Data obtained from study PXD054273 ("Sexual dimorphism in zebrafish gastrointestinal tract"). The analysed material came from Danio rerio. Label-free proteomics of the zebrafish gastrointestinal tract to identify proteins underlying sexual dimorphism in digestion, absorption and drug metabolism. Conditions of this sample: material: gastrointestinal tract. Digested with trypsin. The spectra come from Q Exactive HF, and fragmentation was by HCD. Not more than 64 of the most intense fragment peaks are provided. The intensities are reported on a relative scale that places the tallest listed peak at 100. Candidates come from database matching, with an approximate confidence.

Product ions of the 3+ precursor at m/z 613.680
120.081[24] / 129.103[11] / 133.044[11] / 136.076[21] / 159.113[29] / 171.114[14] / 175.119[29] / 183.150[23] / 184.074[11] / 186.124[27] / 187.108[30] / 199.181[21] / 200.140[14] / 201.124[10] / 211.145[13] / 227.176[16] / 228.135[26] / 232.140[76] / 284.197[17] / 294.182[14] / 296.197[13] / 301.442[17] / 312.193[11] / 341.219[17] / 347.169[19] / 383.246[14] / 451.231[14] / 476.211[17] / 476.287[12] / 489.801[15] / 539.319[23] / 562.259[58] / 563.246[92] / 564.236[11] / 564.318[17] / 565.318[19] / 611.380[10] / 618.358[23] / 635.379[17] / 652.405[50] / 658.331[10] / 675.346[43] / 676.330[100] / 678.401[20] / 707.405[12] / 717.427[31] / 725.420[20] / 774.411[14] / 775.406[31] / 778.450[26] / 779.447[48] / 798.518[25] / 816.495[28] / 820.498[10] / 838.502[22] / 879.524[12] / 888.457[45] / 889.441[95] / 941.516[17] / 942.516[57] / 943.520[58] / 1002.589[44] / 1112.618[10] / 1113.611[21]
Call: VSPITINLINVLSENGR
Conf.: fairly high, 90%
Chemical formula: C80H139N23O26
Protein: ATP synthase peripheral stalk subunit OSCP, mitochondrial (atp5po, Q6DRD1)
Organism: Danio rerio
Neutral mass: 1838.018 Da
Residues whose order the peaks leave open: V1-S2, I4-I6, S13-N15
Assigned peaks:
120.081[24] ? / 129.103[11] ? / 133.044[11] ? / 136.076[21] ? / 159.113[29] a_2 / 171.114[14] ? / 175.119[29] y_1 / 183.150[23] ? / 184.074[11] ? / 186.124[27] ? / 187.108[30] b_2 / 199.181[21] ? / 200.140[14] ? / 201.124[10] ? / 211.145[13] ? / 227.176[16] ? / 228.135[26] ? / 232.140[76] y_2 / 284.197[17] ? / 294.182[14] int. PIT-18 / 296.197[13] ? / 301.442[17] ? / 312.193[11] int. PIT / 341.219[17] int. INL / 347.169[19] ? / 383.246[14] ? / 451.231[14] ? / 476.211[17] ? / 476.287[12] ? / 489.801[15] ? / 539.319[23] int. PITIN / 562.259[58] y_5 / 563.246[92] ? / 564.236[11] ? / 564.318[17] ? / 565.318[19] ? / 611.380[10] b_6 / 618.358[23] ? / 635.379[17] ? / 652.405[50] int. PITINL / 658.331[10] ? / 675.346[43] y_6 / 676.330[100] ? / 678.401[20] ? / 707.405[12] b_7-18 / 717.427[31] ? / 725.420[20] b_7 / 774.411[14] y_7 / 775.406[31] ? / 778.450[26] y_14^2 / 779.447[48] ? / 798.518[25] ? / 816.495[28] ? / 820.498[10] b_8-18 / 838.502[22] b_8 / 879.524[12] ? / 888.457[45] y_8 / 889.441[95] ? / 941.516[17] ? / 942.516[57] ? / 943.520[58] ? / 1002.589[44] ? / 1112.618[10] ? / 1113.611[21] ?
Probable co-eluting peptide: LGIYTILFER, charge 2, m/z 612.85; its peaks: 171.114 = b_2, 284.197 = b_3, 451.231 = y_3, 564.318 = y_4, 941.516 = y_7